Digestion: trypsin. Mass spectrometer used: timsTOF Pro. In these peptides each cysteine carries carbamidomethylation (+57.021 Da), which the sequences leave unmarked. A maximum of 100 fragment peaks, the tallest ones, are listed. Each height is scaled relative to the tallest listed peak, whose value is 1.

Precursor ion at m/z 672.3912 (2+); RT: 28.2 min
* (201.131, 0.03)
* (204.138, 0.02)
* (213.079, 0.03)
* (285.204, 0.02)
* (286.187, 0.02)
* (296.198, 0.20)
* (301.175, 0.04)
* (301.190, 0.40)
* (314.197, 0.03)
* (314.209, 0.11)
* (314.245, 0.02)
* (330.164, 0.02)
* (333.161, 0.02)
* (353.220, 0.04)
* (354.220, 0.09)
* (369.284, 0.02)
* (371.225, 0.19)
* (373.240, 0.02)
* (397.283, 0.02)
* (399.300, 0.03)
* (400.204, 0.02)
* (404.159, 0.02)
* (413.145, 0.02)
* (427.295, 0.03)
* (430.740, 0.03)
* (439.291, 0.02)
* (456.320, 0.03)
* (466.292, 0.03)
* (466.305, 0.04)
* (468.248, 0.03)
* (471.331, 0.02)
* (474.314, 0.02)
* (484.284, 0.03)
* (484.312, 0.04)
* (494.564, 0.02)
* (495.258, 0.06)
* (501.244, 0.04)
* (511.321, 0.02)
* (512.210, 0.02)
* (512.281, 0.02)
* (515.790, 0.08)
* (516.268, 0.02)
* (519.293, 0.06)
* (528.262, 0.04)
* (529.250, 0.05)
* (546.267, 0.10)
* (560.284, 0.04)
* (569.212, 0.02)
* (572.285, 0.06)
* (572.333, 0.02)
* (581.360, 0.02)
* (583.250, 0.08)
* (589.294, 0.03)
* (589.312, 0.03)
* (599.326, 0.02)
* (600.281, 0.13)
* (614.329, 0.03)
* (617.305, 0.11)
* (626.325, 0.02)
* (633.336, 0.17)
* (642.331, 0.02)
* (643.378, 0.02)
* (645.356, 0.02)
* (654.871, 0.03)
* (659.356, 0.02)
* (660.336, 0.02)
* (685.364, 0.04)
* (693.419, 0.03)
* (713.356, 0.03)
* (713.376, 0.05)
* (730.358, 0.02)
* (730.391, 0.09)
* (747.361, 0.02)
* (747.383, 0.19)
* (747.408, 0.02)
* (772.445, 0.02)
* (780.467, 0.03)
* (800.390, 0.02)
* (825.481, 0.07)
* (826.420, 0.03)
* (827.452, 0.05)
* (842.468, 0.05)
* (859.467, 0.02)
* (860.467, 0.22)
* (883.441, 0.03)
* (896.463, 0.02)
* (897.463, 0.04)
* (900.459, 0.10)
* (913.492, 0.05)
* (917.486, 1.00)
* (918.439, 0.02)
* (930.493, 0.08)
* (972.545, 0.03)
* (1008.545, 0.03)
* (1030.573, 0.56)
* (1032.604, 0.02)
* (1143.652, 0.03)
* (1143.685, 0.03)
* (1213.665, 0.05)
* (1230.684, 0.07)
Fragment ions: 204.138 -> y_2 | 301.190 -> y_3 | 519.293 -> y_5 | 633.336 -> y_6 | 747.383 -> y_7 | 860.467 -> y_8 | 430.740 -> y_8++ | 917.486 -> y_9 | 1030.573 -> y_10 | 515.790 -> y_10++ | 1143.652 -> y_11 | 572.333 -> y_11++ | 1230.684 -> y_12 | 314.209 -> b_3 | 427.295 -> b_4 | 484.312 -> b_5 | 825.481 -> b_8 | 972.545 -> b_9 | 730.358 -> y_7-NH3 | 900.459 -> y_9-NH3 | 1213.665 -> y_12-NH3 | 296.198 -> b_3-H2O | 466.305 -> b_5-H2O | 693.419 -> b_7-H2O | 399.300 -> a_4 | 456.320 -> a_5 | 397.283 -> int ILGL
Best match: ISILGLNNFAPGK
Probability: 0.99
Other contenders: none
Modified residues: none | Theoretical neutral mass: 1342.7609 Da | Backbone bonds with an ion: 11 of 12 | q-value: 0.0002 | Precursor neutral mass: 1342.768 Da